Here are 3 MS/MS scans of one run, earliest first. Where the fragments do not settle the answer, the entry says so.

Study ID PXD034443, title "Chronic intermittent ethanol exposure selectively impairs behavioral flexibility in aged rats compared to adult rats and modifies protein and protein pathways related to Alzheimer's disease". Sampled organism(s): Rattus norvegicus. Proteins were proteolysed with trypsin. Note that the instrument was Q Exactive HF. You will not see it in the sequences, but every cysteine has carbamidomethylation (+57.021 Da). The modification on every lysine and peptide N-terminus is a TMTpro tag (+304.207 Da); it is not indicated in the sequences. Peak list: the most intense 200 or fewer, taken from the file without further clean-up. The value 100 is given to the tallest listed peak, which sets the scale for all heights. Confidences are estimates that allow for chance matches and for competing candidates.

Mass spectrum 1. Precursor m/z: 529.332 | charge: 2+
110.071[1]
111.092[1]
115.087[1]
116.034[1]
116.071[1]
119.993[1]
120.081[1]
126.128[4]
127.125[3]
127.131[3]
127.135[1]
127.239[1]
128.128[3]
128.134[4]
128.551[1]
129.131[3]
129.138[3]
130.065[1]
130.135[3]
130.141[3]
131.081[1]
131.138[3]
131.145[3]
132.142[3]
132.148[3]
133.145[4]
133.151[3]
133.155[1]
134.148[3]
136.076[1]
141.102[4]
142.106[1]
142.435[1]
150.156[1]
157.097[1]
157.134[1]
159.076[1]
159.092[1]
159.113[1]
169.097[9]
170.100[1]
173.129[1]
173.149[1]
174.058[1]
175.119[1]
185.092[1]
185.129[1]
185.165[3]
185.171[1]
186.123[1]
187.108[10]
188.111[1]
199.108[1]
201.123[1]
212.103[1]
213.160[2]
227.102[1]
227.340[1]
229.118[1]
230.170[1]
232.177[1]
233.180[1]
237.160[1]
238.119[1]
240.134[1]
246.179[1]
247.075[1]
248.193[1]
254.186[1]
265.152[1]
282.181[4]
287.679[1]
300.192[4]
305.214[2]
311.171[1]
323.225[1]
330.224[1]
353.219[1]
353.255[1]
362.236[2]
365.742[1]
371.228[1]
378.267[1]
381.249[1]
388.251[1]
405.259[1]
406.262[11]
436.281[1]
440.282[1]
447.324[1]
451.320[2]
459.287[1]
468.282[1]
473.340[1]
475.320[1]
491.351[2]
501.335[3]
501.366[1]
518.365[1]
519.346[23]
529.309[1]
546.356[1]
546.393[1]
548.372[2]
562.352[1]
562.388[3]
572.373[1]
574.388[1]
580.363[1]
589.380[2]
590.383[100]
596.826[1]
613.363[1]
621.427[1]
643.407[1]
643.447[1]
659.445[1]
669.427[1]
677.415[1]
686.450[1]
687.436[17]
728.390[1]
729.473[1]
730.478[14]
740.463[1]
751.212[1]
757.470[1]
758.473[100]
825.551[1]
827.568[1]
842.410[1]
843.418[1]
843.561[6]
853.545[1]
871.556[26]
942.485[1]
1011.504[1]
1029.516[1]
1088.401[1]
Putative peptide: QIPIPSV
Estimated confidence: 0.25
Lower-ranked matches: QLPLPSV (0.25); anything else (0.50)
Fragment annotation (best match): b2 546.36, b3 643.41, b5 853.55, y2-H2O 187.11, a2 518.37, a5 825.55, intact tag 305.21, reporter ion 126.13, reporter ion 127.13, reporter ion 127.13, reporter ion 127.14, reporter ion 128.13, reporter ion 128.13, reporter ion 129.13, reporter ion 129.14, reporter ion 130.14, reporter ion 130.14, reporter ion 131.14, reporter ion 131.15, reporter ion 132.14, reporter ion 132.15, reporter ion 133.15, reporter ion 133.15, reporter ion 133.16, reporter ion 134.15, y2-H2O 13C 188.11

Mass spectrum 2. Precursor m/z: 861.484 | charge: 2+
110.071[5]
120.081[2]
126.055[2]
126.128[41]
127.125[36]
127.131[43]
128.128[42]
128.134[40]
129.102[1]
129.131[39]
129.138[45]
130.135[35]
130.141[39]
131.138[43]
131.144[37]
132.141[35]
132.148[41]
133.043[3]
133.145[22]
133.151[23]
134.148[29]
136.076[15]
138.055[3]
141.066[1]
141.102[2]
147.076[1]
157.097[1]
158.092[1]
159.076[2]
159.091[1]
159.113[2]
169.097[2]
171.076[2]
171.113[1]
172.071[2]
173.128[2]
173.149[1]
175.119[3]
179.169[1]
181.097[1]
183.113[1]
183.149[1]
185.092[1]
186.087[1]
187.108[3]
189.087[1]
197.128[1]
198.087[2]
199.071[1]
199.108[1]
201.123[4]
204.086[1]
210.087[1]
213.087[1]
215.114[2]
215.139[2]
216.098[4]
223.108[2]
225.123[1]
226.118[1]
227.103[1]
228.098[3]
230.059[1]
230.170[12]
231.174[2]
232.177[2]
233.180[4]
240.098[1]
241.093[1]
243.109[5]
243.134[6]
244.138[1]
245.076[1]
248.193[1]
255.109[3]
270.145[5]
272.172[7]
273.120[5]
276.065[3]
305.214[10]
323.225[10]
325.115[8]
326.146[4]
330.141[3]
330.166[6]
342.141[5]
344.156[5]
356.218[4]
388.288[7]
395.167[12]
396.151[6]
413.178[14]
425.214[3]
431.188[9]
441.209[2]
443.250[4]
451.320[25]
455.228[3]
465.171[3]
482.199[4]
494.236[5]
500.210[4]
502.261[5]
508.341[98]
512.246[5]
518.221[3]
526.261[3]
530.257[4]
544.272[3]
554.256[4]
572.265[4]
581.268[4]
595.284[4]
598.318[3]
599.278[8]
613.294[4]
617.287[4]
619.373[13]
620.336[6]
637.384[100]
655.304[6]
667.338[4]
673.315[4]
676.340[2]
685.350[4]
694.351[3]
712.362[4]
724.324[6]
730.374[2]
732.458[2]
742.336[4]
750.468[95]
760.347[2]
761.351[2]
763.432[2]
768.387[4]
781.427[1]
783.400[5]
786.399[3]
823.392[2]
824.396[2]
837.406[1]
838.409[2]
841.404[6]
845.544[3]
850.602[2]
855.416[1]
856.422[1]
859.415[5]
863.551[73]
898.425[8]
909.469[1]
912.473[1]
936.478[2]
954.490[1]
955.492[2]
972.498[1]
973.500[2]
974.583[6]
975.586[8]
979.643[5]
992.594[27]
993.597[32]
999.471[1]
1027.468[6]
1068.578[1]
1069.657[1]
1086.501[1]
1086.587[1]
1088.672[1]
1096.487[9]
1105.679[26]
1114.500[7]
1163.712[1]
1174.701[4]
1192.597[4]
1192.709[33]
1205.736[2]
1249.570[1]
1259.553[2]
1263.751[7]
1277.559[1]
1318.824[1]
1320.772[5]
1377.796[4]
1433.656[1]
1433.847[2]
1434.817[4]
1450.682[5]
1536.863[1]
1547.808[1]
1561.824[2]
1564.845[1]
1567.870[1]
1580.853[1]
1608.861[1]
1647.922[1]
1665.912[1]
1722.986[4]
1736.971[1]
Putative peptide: unidentified

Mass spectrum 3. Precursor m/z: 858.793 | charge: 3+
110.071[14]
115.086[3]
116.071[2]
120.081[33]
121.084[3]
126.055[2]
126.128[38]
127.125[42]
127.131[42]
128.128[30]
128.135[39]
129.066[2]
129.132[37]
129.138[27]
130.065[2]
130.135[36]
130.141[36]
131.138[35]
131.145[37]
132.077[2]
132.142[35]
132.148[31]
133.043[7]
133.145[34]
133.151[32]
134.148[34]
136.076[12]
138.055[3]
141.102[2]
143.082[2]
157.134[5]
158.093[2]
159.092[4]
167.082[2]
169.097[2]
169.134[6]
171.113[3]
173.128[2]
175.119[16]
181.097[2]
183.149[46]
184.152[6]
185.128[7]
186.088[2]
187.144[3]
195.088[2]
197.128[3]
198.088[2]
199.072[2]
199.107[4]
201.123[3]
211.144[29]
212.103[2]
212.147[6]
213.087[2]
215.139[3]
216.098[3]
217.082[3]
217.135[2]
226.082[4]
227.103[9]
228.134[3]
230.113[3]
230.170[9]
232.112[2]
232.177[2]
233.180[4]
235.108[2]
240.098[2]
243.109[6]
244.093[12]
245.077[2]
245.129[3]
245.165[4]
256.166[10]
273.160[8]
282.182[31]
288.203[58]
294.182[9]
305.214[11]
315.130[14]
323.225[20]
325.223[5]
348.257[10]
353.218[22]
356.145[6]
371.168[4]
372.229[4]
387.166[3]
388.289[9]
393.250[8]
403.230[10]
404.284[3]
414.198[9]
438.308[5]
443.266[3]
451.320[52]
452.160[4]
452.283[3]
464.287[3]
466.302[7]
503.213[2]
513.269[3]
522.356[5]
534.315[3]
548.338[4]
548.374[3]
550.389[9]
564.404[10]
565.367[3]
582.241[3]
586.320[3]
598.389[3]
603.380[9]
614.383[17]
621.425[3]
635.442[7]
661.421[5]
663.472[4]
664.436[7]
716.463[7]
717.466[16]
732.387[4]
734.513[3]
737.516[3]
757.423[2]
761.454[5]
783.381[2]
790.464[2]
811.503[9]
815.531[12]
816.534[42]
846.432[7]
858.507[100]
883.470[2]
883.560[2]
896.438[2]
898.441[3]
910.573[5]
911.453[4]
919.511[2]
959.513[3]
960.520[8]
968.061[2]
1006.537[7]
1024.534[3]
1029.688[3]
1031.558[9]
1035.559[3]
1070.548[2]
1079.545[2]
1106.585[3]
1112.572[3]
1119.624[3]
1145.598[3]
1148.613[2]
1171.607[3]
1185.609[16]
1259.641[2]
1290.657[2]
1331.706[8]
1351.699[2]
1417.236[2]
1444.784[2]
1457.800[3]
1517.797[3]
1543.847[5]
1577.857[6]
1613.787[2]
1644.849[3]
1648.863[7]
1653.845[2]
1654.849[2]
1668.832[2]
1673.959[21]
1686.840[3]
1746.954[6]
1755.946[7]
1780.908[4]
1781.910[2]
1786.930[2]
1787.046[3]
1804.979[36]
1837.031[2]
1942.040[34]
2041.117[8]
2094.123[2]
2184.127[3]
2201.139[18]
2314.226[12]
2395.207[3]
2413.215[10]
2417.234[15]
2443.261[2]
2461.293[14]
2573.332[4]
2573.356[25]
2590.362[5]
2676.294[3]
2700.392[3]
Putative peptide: no reliable match